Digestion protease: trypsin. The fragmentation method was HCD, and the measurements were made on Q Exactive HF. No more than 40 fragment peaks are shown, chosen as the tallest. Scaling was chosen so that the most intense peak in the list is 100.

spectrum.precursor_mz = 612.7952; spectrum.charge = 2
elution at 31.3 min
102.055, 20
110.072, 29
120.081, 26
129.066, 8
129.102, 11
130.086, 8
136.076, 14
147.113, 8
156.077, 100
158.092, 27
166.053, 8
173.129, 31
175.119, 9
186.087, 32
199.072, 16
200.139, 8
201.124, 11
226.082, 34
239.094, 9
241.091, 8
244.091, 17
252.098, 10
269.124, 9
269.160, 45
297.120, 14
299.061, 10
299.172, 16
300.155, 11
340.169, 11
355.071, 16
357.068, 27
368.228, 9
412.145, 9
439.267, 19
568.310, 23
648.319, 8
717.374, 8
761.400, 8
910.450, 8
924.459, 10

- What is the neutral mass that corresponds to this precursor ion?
  1223.576 Da; that is (m/z − 1.00728) times 2.

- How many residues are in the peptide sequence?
  Residue count: 11.

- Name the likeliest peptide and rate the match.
  ENADNIEAVIH
Confidence: confident

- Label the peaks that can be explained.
  m/z 102.055: a1
m/z 110.072: H immonium
m/z 156.077: y1
m/z 158.092: int(NA-CO)
m/z 186.087: int(NA)
m/z 226.082: b2-H2O
m/z 244.091: b2
m/z 269.160: y2
m/z 297.120: b3-H2O
m/z 300.155: int(EAV)
m/z 368.228: y3
m/z 412.145: b4-H2O
m/z 439.267: y4
m/z 568.310: y5
m/z 910.450: y8

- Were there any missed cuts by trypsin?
  Zero.

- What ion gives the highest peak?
  The signal at m/z 156.077 is annotated y1: the last residue (H), charge 1+.

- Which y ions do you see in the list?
  y1, y2, y3, y4, y5 and y8.